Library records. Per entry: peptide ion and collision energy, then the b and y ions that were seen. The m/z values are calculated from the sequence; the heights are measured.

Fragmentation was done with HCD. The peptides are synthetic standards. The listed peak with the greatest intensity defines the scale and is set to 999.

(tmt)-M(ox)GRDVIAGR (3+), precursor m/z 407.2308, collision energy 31
175.119 416 y1
232.140 166 y2
303.178 833 y3
353.181 166 b4^2
416.262 749 y4
422.243 999 y8^2
459.257 83 b6^2
494.776 83 b7^2
515.330 500 y5
523.287 166 b8^2
630.357 250 y6

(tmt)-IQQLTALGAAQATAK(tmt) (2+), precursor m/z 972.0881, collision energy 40
343.254 989 b1
376.276 739 y1
447.313 480 y2
471.313 979 b2
548.361 400 y3
599.371 999 b3
619.398 320 y4
712.456 470 b4
747.456 150 y5
813.503 460 b5
818.493 160 y6
884.540 370 b6
889.530 70 y7
946.552 200 y8
997.624 170 b7
1054.646 160 b8
1059.636 90 y9
1125.683 100 b9
1130.673 60 y10
1196.720 60 b10
1231.721 60 y11
1324.779 30 b11
1344.805 20 y12
1395.816 10 b12

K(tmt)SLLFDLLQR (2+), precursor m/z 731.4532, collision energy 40
175.119 679 y1
303.178 110 y2
416.262 80 y3
445.297 180 b2
467.284 40 b6^2
529.346 999 y4
558.381 539 b3
644.373 80 y5
671.465 330 b4
791.441 50 y6
818.534 80 b5
904.525 40 y7
933.561 769 b6
1017.609 60 y8
1046.645 150 b7
1104.641 80 y9
1159.729 50 b8

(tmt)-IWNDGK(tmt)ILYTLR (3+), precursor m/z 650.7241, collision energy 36
175.119 460 y1
288.203 40 y2
343.254 290 b1
389.251 40 y3
529.334 60 b2
552.314 70 y4
568.374 20 y7^2
586.845 300 b6^2
596.884 999 y8^2
643.377 350 b3
654.398 50 y9^2
665.398 80 y5
699.929 290 b8^2
711.419 110 y10^2
758.403 450 b4
778.482 60 y6
781.461 190 b9^2
804.459 450 y11^2
815.425 10 b5
831.985 170 b10^2
888.527 180 b11^2
1192.761 20 y8
1307.788 10 y9
1421.831 10 y10

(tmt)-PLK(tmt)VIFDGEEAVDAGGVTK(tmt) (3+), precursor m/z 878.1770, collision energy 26
376.276 624 y1
448.820 125 b4^2
477.323 375 y2
505.362 375 b5^2
633.413 125 y4
636.410 874 b7^2
690.435 500 y5
729.442 250 b9^2
761.472 500 y6
793.963 749 b10^2
829.482 999 b11^2
876.499 624 y7
879.016 624 b12^2
936.530 624 b13^2
972.048 250 b14^2
975.567 250 y8
1000.559 125 b15^2
1029.070 125 b16^2
1046.604 250 y9
1078.604 125 b17^2
1361.711 125 y12

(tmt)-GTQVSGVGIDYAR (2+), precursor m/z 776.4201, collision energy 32
175.119 420 y1
246.156 40 y2
287.192 150 b1
388.239 140 b2
409.219 999 y3
516.298 270 b3
524.246 50 y4
615.366 200 b4
694.352 60 y6
702.398 140 b5
759.420 190 b6
793.420 20 y7
850.442 60 y8
858.488 150 b7
915.510 130 b8
937.474 160 y9
1028.594 60 b9
1036.542 40 y10
1143.621 300 b10
1265.648 30 y12
1306.684 30 b11